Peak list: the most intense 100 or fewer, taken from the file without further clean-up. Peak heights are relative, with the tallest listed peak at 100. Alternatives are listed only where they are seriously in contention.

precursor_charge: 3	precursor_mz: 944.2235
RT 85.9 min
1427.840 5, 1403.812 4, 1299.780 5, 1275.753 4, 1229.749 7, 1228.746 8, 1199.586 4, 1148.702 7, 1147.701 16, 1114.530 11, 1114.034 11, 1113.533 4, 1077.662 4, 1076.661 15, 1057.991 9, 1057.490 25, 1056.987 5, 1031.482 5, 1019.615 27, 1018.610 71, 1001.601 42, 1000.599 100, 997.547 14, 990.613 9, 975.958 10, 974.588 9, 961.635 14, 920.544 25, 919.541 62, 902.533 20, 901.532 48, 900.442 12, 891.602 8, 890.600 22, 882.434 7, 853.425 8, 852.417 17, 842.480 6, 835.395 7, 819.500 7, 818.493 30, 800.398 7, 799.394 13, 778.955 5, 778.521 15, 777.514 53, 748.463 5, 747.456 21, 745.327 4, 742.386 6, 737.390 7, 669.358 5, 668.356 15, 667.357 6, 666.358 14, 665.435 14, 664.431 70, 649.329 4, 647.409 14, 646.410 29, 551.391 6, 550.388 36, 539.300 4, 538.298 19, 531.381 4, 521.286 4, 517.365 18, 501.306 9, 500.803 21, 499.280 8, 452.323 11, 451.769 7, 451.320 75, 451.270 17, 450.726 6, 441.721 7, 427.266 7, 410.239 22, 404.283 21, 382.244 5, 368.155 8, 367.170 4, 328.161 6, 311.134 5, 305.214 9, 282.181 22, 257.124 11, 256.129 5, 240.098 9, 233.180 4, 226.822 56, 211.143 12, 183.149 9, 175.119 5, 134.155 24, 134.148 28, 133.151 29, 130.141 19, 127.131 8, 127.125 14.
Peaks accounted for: b7-H2O (1000.60), y1 (451.32), b7 (1018.61), y3 (664.43), b6 (919.54), y4 (777.51), b6-H2O (901.53), b7-H2O isotope (1001.60), y2 (550.39), b5 (818.49), reporter ion (133.15), b3 (646.41), reporter ion (134.15), b7 isotope (1019.62), b6 isotope (920.54), reporter ion (134.16), internal-PLAQ (410.24), y5 (890.60), internal-PLA (282.18), b4 (747.46), b1 (404.28), b6-H2O isotope (902.53), reporter ion (130.14), internal-PLAQQ (538.30), b2 (517.37), y8 (1147.70), y4 isotope (778.52), y7 (1076.66), y3 isotope (665.44), reporter ion (127.13), internal-PLAQQQ (666.36), b3 isotope (647.41), y6 (961.64), internal-PL (211.14), y1 isotope (452.32), internal-QQ (257.12), internal-PL-CO (183.15), a7 (990.61), whole tag (305.21), b9 (1228.75), y5 isotope (891.60), reporter ion (127.13), b9 isotope (1229.75), b5 isotope (819.50), y8 isotope (1148.70), internal-PLAQQQ isotope (667.36), internal-AQQ (328.16), y2 isotope (551.39), b11 (1427.84), b10 (1299.78), b4 isotope (748.46), y7 isotope (1077.66), y10 (1403.81), internal-PLAQQ isotope (539.30), y9 (1275.75)
Matches:
#1 [TMTpro]-VIETATVPLAQQQADALLNVK[TMTpro] (0.99)
Calculated mass: 2829.6461 Da | Mass error: +0.9 ppm | Bonds covered: 19 of 20 | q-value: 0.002 | Specificity: one end was not made by the enzyme

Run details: The proteins were cleaved with trypsin. Instrument = Orbitrap Fusion Lumos.